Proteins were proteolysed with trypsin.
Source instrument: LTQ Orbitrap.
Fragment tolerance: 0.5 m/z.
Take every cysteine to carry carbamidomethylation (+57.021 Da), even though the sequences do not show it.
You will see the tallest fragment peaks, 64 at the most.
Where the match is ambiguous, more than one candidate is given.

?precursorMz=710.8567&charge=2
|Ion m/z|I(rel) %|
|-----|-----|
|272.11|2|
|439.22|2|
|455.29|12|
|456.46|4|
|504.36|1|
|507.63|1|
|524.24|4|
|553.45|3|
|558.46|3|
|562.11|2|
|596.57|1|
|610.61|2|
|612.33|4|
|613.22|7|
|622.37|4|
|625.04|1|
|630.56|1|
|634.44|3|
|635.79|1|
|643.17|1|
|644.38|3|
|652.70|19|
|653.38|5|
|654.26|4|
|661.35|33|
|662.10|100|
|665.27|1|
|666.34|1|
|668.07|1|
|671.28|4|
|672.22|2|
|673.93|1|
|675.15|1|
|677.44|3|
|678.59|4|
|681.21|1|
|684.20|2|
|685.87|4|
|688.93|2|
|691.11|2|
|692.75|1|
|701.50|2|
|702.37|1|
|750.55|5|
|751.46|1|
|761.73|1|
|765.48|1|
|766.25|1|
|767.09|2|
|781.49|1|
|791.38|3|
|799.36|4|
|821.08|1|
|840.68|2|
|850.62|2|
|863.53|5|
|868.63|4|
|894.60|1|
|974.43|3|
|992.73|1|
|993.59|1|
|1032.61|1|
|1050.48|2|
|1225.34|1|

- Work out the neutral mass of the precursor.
  It comes to 1419.699 Da, via (m/z − 1.00728) × 2.

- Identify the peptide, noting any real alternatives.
  LSDIELKS(ph)PGGPK
Chance of being right: 0.99

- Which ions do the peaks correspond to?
  455.29 [y(5)+], 456.46 [y(5)+ 13C], 524.24 [y(6)-H3PO4+], 553.45 [y(10)++], 558.46 [b(5)+], 562.11 [y(11)-H3PO4++], 622.37 [y(6)+], 652.70 [y(7)-H3PO4+], 653.38 [b(6)-H2O+], 662.10 [prec-H3PO4++], 671.28 [b(6)+], 672.22 [b(6)+ 13C], 750.55 [y(7)+], 751.46 [y(7)+ 13C], 799.36 [b(7)+], 863.53 [y(8)+], 868.63 [b(8)-H3PO4+], 894.60 [y(9)-H3PO4+], 974.43 [y(9)-H2O+]